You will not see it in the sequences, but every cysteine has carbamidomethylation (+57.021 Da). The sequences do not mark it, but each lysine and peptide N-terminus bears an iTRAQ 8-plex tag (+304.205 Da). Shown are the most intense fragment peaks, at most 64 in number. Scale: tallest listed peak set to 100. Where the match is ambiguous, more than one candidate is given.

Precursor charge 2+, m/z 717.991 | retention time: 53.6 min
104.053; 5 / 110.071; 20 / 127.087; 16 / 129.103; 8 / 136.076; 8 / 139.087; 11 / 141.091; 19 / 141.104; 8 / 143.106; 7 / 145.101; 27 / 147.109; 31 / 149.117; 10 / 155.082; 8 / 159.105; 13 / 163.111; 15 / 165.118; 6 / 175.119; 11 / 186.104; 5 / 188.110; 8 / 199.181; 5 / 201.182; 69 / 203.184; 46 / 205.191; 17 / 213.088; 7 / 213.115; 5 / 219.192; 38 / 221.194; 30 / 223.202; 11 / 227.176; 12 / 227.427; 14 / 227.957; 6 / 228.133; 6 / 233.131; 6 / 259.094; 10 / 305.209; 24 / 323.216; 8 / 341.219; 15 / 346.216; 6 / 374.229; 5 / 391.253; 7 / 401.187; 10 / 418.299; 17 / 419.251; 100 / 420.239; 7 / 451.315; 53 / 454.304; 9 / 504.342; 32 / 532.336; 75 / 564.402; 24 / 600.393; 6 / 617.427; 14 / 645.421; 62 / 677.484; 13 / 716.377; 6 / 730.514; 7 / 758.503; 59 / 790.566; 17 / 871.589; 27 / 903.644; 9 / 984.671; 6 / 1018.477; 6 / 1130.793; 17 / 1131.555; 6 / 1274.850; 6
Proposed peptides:
1. NLILILK [50%]
2. NIILILK [50%]
These differ only by I and L, which have the same mass.
Measured neutral mass: 1433.967 Da
Ion assignments, taking the likeliest candidate: 451.315 y1; 564.402 y2; 677.484 y3; 790.566 y4; 903.644 y5; 419.251 b1; 532.336 b2; 645.421 b3; 758.503 b4; 871.589 b5; 984.671 b6; 391.253 a1; 504.342 a2; 617.427 a3; 199.181 internal-LI-CO; 227.176 internal-LI; 305.209 intact tag

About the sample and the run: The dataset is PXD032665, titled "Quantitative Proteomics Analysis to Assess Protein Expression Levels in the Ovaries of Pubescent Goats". This sample is of Capra hircus origin. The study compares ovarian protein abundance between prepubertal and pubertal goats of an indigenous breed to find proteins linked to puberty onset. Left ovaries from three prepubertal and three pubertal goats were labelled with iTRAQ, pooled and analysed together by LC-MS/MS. Experimental condition: strain: Anhui white goat; material: ovary; itraq mix: prepubertal and pubertal ovaries. Proteins were cut into peptides with trypsin. The measurements were made on Q Exactive HF.